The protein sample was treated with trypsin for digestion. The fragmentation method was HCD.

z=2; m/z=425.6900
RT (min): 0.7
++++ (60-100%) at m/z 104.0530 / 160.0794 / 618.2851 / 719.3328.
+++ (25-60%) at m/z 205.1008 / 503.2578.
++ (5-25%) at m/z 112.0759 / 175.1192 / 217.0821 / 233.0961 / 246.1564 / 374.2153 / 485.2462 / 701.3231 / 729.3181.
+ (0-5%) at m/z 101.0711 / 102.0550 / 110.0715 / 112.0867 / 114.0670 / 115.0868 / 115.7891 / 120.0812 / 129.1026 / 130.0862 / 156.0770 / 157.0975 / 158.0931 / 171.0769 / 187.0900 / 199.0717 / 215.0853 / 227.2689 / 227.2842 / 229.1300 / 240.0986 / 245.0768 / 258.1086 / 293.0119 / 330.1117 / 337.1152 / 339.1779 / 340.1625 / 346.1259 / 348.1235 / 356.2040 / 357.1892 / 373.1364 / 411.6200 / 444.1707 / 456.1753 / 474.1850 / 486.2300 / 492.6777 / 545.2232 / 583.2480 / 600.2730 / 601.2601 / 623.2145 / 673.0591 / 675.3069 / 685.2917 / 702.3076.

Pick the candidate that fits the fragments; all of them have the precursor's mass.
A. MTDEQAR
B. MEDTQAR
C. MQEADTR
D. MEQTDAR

(A)

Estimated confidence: firm, 99%
Annotation: 101.0711 (imm Q), 102.0550 (imm E), 104.0530 (imm M), 112.0867 (imm R-17), 158.0931 (y1-17), 175.1192 (y1), 199.0717 (int TD-18), 205.1008 (a2), 215.0853 (b2-18), 217.0821 (int TD), 229.1300 (y2-17), 233.0961 (b2), 240.0986 (int EQ-18), 245.0768 (int DE), 246.1564 (y2), 258.1086 (int EQ), 330.1117 (b3-18), 346.1259 (int TDE), 348.1235 (b3), 356.2040 (y3-18), 357.1892 (y3-17), 373.1364 (int DEQ), 374.2153 (y3), 444.1707 (int DEQA), 474.1850 (int TDEQ), 485.2462 (y4-18), 486.2300 (y4-17), 503.2578 (y4), 600.2730 (y5-18), 601.2601 (y5-17), 618.2851 (y5), 701.3231 (y6-18), 702.3076 (y6-17), 719.3328 (y6)